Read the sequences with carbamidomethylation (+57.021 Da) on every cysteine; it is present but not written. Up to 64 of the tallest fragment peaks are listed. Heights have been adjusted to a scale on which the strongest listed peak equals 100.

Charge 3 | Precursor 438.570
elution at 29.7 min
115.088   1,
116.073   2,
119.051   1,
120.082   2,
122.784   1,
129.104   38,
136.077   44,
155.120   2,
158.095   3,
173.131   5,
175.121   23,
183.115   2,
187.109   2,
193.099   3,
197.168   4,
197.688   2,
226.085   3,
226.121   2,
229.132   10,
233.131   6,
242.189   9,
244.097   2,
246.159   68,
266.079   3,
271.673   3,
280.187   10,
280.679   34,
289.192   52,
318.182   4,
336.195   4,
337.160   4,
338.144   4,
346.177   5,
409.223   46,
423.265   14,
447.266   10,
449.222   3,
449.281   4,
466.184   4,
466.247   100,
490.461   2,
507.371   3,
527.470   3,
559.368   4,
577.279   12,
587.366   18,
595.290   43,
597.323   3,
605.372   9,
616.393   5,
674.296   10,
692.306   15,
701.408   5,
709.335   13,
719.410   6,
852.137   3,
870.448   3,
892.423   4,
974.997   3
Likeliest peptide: KIYSLNEGYAR
How sure: very strong
Monoisotopic mass: 1312.6776 Da
Matched intensity: 62%
Precursor neutral mass: 1312.688 Da
Order taken from the database: K1-I2, Y3-L5
Marked peaks:
136.077	imm. Y
158.095	y1-NH3
175.121	y1
226.085	NE-H2O internal
229.132	y2-NH3
242.189	b2
244.097	NE internal
246.159	y2
409.223	y3
449.222	y4-NH3
466.247	y4
577.279	y5-H2O
587.366	b5-H2O
595.290	y5
605.372	b5
692.306	y6-NH3
701.408	b6-H2O
709.335	y6
719.410	b6
892.423	y8-NH3

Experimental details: organism=Homo sapiens. Fragmentation used: HCD.